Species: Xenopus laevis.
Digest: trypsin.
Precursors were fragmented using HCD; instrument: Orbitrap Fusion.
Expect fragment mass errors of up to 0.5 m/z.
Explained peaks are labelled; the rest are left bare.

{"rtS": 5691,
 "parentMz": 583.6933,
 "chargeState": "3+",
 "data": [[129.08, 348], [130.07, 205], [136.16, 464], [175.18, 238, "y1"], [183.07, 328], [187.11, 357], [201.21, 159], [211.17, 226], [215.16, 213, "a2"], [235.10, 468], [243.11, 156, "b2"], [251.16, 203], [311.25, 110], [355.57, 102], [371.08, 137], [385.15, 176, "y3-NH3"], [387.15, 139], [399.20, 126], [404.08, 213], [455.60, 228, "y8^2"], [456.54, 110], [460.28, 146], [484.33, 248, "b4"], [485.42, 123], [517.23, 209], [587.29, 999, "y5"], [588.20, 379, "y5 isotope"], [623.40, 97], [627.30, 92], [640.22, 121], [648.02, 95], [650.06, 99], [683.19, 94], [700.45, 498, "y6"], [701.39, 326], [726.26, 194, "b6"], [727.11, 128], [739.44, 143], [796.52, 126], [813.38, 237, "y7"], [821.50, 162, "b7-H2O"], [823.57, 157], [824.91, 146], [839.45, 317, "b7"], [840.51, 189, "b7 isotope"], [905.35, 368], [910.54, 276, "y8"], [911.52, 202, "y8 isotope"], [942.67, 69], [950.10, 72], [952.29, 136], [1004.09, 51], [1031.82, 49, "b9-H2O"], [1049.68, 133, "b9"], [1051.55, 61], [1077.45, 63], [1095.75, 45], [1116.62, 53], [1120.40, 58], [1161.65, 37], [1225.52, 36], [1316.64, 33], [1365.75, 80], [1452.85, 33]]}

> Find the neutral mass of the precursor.
Applying (m/z − 1.00728) × 3 yields 1748.058 Da.

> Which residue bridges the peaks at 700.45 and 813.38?
That is a gap of 112.93, so it matches leucine or isoleucine (L/I) (residue mass 113.08).

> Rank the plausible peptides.
1. ELLKELLPLIGQNLR, confident, 99%

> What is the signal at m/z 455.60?
m/z: 455.60 | Ion: y8^2 | Description: the last 8 residues (PLIGQNLR), charge 2+

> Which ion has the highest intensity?
Ion: y5. m/z: 587.29. Corresponds to the last 5 residues (GQNLR), charge 1+.

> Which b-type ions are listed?
b2, b4, b6, b7 and b9.

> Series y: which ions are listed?
y1, y5, y6, y7 and y8.